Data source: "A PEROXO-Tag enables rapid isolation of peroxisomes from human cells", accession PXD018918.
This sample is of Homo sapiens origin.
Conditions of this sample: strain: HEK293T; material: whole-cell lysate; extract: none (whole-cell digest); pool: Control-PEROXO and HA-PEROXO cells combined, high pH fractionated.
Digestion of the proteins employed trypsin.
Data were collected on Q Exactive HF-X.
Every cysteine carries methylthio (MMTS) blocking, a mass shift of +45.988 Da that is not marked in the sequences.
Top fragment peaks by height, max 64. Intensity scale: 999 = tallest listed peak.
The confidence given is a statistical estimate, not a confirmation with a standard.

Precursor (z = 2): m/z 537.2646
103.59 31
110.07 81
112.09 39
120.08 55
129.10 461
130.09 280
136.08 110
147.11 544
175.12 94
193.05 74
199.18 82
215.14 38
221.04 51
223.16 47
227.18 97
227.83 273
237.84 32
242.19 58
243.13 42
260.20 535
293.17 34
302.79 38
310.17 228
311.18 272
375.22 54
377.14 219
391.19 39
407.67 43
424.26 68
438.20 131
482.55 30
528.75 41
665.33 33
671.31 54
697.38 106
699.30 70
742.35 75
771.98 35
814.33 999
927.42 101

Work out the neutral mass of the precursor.
That works out to 1072.515 Da: (m/z − 1.00728) × 2.

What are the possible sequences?
CARPPQDLK (99%)

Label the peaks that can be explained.
147.11: y1+, 260.20: y2+, 375.22: y3+, 697.38: y6+, 221.04: b2+, 377.14: b3+, 699.30: b6+, 814.33: b7+, 407.67: b7++, 927.42: b8+, 129.10: y1-H2O+, 130.09: y1-NH3+, 242.19: y2-H2O+, 193.05: a2+, 671.31: a6+, 528.75: precursor-NH3++, 438.20: internal-PPQD, 112.09: imm R-NH3

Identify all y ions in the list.
y1, y2, y3 and y6.

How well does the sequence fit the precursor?
theoretical_mz=537.2652; error=-1.0 ppm.

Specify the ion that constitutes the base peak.
m/z 814.33 is due to b7+, that is, the first 7 residues (CARPPQD), charge 1+.

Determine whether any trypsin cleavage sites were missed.
Zero.